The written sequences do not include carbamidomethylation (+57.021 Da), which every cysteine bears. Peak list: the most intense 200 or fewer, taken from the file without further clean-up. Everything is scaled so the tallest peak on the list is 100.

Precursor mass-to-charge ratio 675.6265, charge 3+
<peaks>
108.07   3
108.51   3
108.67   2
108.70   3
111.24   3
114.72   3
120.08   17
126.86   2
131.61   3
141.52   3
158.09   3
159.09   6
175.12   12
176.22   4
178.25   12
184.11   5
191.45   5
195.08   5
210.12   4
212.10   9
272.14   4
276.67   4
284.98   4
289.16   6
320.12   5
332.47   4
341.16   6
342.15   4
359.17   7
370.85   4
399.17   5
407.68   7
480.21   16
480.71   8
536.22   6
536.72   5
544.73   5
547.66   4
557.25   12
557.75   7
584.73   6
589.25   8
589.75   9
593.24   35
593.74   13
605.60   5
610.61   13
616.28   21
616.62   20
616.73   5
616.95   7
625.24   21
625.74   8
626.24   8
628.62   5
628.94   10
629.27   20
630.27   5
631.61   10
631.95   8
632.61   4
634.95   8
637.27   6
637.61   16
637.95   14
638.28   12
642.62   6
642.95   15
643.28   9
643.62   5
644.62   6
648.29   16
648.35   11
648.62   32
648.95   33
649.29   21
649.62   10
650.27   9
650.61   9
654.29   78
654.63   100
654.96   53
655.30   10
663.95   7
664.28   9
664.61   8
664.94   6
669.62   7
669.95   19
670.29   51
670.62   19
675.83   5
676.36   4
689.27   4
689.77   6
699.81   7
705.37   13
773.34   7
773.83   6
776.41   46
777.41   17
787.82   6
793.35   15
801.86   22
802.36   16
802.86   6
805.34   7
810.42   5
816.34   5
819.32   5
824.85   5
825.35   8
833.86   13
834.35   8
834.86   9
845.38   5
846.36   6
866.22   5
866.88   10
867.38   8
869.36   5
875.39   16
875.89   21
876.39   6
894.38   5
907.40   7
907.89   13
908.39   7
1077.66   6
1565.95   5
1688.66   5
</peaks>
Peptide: NPFGFWSIM[Oxidation]DAGPYVNR with a calcium ion in place of two protons (+37.947 Da); the site is not settled
Estimated confidence: moderate
Alternative assignments: NPFGFW[Oxidation]SIMDAGPYVNR + a calcium ion in place of two protons (+37.947 Da) (site open) [very low]
Marked peaks, taking the likeliest candidate: 654.63: p-CH4SO^3+ 13C | 654.29: p-CH4SO^3+ | 654.96: p-CH4SO^3+ 13C2 | 776.41: y7 | 801.86: y14-CH4SO^2+ | 875.89: y15-CH4SO^2+ 13C | 669.95: p-NH3^3+ | 777.41: y7 13C | 120.08: imm. F | 875.39: y15-CH4SO^2+ | 802.36: y14-CH4SO^2+ 13C | 637.61: y16^3+ | 637.95: y16^3+ 13C | 907.89: y15^2+ 13C | 705.37: y6 | 833.86: y14^2+ | 638.28: y16^3+ 13C2 | 175.12: y1 | 648.35: y5 | 655.30: p-CH4SO^3+ 13C3 | 212.10: b2 | 834.86: y14^2+ 13C2 | 825.35: y14-H2O^2+ 13C | 834.35: y14^2+ 13C | 805.34: y13^2+ | 907.40: y15^2+ | 669.62: p-H2O^3+ | 908.39: y15^2+ 13C2 | 359.17: b3 | 773.34: y13-CH4SO^2+ | 289.16: y2 | 876.39: y15-CH4SO^2+ 13C2 | 341.16: b3-H2O | 802.86: y14-CH4SO^2+ 13C2 | 159.09: imm. W | 184.11: a2 | 195.08: b2-NH3 | 399.17: b4-NH3 | 824.85: y14-H2O^2+ | 342.15: b3-NH3 | 272.14: y2-NH3 | 158.09: y1-NH3

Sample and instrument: Sample species: Prevotella intermedia ATCC 25611 = DSM 20706. Prevotella intermedia was fractionated into membrane, soluble, detergent-extracted inner membrane and outer membrane vesicle samples to characterise its O-glycoproteome. Some membrane and vesicle samples were partially deglycosylated with trifluoromethanesulfonic acid. Proteins were separated by SDS-PAGE into 12 gel segments, digested and analysed by LC-MS/MS. Recorded for this sample: strain: ATCC 25611. Proteins were proteolysed with trypsin. Measured on Orbitrap Fusion Lumos.